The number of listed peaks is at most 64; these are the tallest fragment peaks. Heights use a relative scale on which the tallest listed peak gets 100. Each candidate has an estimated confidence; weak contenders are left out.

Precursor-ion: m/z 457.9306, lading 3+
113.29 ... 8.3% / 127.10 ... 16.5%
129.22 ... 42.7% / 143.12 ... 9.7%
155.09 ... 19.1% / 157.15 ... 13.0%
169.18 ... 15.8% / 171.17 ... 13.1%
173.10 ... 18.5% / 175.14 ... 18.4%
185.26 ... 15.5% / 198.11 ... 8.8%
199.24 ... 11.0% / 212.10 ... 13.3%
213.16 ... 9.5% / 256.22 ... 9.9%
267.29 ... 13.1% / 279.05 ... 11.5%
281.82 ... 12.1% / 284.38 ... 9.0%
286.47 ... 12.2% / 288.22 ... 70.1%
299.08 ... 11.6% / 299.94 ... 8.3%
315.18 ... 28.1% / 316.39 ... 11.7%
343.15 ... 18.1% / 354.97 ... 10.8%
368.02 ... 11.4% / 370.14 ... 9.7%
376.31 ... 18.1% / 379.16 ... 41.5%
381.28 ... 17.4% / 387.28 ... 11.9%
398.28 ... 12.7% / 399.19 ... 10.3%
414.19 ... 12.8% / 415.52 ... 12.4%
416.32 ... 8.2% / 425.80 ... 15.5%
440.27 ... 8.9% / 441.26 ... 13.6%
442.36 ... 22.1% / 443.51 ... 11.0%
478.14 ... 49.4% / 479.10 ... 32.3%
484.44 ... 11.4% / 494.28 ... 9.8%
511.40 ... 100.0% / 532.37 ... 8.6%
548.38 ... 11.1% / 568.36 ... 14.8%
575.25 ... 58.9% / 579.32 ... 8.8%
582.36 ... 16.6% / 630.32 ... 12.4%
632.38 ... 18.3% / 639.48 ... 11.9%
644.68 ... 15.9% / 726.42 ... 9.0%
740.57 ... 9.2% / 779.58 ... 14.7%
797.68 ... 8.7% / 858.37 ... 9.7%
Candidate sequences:
* KAVVLAGTGPVGM[+15.9949]R (99%)
Monoisotopic mass: 1370.7704 Da; Precursor mass error: -0.3 ppm; Share of listed intensity explained: 39%; Bond coverage: 9 of 13; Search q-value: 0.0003; Order not shown by the fragments: K1-V4, G12-M13
Peak assignments:
m/z 175.14: y1
m/z 379.16: y3
m/z 478.14: y4
m/z 575.25: y5
m/z 288.22: y5^2
m/z 632.38: y6
m/z 398.28: b4
m/z 511.40: b5
m/z 256.22: b5^2
m/z 582.36: b6
m/z 639.48: b7
m/z 381.28: b4-17
m/z 494.28: b5-17

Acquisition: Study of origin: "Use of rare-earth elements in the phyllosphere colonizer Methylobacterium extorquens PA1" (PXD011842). This sample is of Methylorubrum extorquens PA1 origin. Sample details: strain: PA1; material: bacterial cells. The proteins underwent trypsin digestion. The spectra come from Orbitrap Fusion, and fragmentation was by HCD. Low-resolution MS/MS; allow 0.5 m/z on fragment masses.